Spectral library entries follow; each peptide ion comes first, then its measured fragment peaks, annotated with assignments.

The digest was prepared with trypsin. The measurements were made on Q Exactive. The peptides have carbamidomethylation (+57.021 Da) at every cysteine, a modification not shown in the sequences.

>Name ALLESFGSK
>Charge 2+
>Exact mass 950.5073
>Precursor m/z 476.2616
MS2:
(86.097, 100) "L/I immonium", (157.134, 72) "a2", (767.394, 23) "y7", (185.129, 23) "b2",
(129.103, 18) "y1-H2O", (525.268, 17) "y5", (654.310, 16) "y6", (120.081, 12) "F immonium",
(201.124, 11), (72.082, 10), (291.167, 10) "y3", (70.066, 9),
(136.076, 9), (215.140, 8) "int(LE-CO)", (84.082, 7) "K-NH3 immonium", (147.113, 7) "y1",
(143.118, 7), (243.134, 5) "int(LE)", (199.181, 5), (110.072, 5),
(438.235, 4) "y4", (104.053, 4), (636.301, 3) "y6-H2O", (234.145, 3) "y2",
(113.741, 2), (330.166, 2) "int(LES)", (130.087, 2) "y1-NH3", (102.056, 2) "E immonium",
(100.752, 2), (148.558, 2), (171.113, 1), (233.150, 1),
(216.135, 1) "y2-H2O", (72.794, 1), (229.119, 1), (197.129, 1),
(74.061, 1), (80.658, 1), (129.100, 1), (721.434, 1),
(141.103, 1), (985.499, 1)
Match probability: 0.99